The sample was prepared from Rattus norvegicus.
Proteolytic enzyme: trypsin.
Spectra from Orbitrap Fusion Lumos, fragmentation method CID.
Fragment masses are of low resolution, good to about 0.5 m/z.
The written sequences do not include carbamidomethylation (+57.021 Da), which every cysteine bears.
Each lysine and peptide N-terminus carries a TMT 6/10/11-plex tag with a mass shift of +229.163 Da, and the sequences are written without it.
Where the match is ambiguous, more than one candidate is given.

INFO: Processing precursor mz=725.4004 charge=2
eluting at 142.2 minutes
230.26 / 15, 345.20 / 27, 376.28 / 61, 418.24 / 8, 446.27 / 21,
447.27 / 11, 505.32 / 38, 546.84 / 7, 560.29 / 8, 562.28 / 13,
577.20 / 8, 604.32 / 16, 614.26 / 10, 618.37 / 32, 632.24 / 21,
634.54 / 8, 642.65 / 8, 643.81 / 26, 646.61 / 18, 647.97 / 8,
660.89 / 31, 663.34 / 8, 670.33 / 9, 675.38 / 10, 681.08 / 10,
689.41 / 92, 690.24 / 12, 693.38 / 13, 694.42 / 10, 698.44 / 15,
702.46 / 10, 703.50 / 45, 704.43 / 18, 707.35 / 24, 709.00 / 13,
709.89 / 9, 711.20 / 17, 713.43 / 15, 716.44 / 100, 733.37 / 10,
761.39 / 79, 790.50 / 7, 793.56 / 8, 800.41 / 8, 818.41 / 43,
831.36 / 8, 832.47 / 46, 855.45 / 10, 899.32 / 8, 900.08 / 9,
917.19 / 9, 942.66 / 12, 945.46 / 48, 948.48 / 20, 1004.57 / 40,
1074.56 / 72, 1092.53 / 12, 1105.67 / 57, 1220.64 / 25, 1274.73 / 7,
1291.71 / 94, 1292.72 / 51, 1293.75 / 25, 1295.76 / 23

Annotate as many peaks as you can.
ion	m/z
y1	376.28
y2	505.32
y3	618.37
y4	689.41
y5	818.41
y6	1004.57
y7	1105.67
b1	345.20
b2	446.27
b3	632.24
b4	761.39
b5	832.47
b6	945.46
b7	1074.56
b3-H2O	614.26
a2	418.24
a3	604.32
a4	733.37
p-H2O++	716.44
y4 13C	690.24

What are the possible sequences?
DTWEALEK
Probability: 99%
Alternatives: nothing close

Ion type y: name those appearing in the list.
y1, y2, y3, y4, y5, y6 and y7.